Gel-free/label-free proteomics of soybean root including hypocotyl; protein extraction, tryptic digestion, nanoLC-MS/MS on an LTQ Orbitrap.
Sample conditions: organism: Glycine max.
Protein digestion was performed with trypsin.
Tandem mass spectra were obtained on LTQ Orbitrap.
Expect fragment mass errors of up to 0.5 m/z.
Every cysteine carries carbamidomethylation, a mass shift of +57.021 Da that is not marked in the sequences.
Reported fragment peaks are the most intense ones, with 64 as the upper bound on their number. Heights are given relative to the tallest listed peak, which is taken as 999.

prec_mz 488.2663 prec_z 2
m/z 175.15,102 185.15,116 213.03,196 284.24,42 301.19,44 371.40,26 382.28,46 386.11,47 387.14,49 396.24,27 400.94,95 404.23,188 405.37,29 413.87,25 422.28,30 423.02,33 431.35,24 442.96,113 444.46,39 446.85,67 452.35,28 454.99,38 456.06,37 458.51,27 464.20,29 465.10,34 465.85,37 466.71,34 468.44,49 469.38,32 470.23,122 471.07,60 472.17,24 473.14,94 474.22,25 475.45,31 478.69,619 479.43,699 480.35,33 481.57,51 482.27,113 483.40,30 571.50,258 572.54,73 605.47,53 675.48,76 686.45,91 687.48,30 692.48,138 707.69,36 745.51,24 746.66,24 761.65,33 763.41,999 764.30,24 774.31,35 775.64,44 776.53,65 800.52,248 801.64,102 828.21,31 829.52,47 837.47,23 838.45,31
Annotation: 692.48 = y6, 763.41 = y7 +A, 213.03 = b2 +VI, 284.24 = b3 +A, 470.23 = b4 +W, 571.50 = b5 +T, 829.52 = b8 +SGN, 301.19 = y3-NH3, 387.14 = y4-H2O, 452.35 = b4-H2O, 185.15 = a2, 479.43 = parent-H2O²⁺, 572.54 = b5 isotope, 764.30 = y7 isotope
Potential peptides:
1) VIAWTSGNK	more likely than not
2) LVASDPAFR	less likely
Different peptides fit this precursor.